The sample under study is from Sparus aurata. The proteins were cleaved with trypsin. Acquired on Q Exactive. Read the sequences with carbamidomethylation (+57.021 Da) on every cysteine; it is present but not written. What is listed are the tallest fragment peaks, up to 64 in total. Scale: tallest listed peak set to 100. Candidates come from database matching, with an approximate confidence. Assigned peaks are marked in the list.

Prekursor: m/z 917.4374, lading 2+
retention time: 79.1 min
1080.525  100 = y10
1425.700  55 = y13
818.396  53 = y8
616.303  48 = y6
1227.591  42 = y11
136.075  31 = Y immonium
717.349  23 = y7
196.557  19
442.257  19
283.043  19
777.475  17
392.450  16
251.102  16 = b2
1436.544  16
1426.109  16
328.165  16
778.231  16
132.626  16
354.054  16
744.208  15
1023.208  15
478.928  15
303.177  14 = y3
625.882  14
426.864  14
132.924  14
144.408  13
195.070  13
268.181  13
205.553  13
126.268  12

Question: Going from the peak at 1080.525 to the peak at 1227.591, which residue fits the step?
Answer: Measured gap 147.066 versus residue mass 147.068: a match to phenylalanine (F).

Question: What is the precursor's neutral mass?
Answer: First m/z − 1.00728, then × 2: 1832.860 Da.

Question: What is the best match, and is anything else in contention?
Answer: YSGTPTFYVTTPSEGAR (0.99)